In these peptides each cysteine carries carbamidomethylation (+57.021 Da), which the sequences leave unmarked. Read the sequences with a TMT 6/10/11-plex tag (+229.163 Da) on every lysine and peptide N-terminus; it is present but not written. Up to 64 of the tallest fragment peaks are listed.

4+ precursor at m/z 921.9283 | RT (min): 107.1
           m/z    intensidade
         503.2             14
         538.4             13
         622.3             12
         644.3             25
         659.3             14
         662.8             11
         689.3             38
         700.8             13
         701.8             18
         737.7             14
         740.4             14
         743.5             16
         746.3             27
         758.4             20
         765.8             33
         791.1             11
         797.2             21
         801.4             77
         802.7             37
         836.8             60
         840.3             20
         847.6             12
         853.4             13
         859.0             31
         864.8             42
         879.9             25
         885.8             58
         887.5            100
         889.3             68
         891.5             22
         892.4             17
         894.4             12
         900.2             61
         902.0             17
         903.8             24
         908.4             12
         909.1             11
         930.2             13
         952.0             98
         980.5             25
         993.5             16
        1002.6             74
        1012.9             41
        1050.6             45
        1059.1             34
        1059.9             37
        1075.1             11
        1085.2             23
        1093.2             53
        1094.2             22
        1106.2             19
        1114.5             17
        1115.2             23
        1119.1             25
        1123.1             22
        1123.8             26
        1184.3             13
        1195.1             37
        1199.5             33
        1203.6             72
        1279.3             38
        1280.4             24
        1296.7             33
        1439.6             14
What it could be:
#1 CIWGPSYWCQNTETAAQCNAVEHCKR (very high)
Mods: only the fixed ones
Elemental formula: C151[13C]8H240N44[15N]2O47S4
Calculated mass: 3683.6896 Da
Precursor error: -1.5 ppm
Matched intensity: 46%
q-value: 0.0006
From protein: Prosaposin (PSAP, P07602)
Protein positions: 495-520
Neutral mass: 3683.684 Da
Order not fixed by the main ion series: C1-I2, P5-S6, C18-R26
Explained peaks: y(9)(2+) = 701.8 | y(10)(2+) = 765.8 | y(11)(2+) = 801.4 | y(12)(2+) = 836.8 | y(13)(2+) = 887.5 | y(14)(2+) = 952.0 | y(15)(2+) = 1002.6 | y(16)(2+) = 1059.9 | y(17)(2+) = 1123.8 | y(18)(2+) = 1203.6 | y(18)(3+) = 802.7 | y(19)(2+) = 1296.7 | y(19)(3+) = 864.8 | y(22)(3+) = 980.5 | b(2) = 503.2 | b(3) = 689.3 | b(4) = 746.3 | b(6) = 930.2 | b(9) = 1439.6 | b(8) or b(19)(2+) = 1279.3

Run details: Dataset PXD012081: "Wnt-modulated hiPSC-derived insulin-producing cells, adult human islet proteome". Species sampled: Homo sapiens. Sample conditions: run type: fraction series; material: hiPSC-derived pancreatic endocrine cells and adult pancreatic islets (mixed in TMT pool); extract: basic pH reversed-phase peptide fraction. Protein digestion was performed with trypsin. Instrument and fragmentation method: Orbitrap Fusion, CID. Expect fragment mass errors of up to 0.5 m/z.